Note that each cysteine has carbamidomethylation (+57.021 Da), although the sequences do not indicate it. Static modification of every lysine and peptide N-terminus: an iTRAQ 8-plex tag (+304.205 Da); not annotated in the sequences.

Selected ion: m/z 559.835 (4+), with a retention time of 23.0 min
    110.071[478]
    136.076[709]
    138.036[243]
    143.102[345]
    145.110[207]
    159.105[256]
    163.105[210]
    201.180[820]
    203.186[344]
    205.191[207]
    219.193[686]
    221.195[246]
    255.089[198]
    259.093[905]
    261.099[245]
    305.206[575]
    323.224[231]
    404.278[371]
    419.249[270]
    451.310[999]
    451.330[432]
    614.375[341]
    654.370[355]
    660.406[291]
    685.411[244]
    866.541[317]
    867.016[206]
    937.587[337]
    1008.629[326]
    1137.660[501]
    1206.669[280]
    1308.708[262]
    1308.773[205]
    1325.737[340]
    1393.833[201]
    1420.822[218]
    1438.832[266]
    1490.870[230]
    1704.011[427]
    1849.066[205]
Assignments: 136.08 is imm. Y; 451.31 is y1+; 614.38 is y2+; 654.37 is b7-H2O++; 685.41 is y3+; 866.54 is b2+; 937.59 is b3+; 1008.63 is b4+; 1137.66 is b5+; 1206.67 is b6-H2O+; 1308.71 is b7-NH3+; 1325.74 is b7+; 1420.82 is b8-H2O+; 1438.83 is b8+
Candidates, best first:
1. KEAAESTLLAYK (prob. 0.99)
Modifications: only the fixed ones
Molecular formula: C80[13C]21H170N23[15N]3O29
Calculated mass: 2235.3243 Da
Matched intensity: 38%
Cleavages seen: 9 of 11
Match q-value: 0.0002

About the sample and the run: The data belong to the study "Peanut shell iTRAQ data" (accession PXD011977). Sample: Arachis hypogaea. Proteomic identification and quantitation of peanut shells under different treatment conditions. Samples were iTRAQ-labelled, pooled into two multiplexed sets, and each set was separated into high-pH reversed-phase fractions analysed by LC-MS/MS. Sample conditions: run type: fraction series; material: shell; extract: high-pH reversed-phase peptide fraction; itraq channels: mixed treatment conditions. The protease here was trypsin. Source instrument: TripleTOF 5600.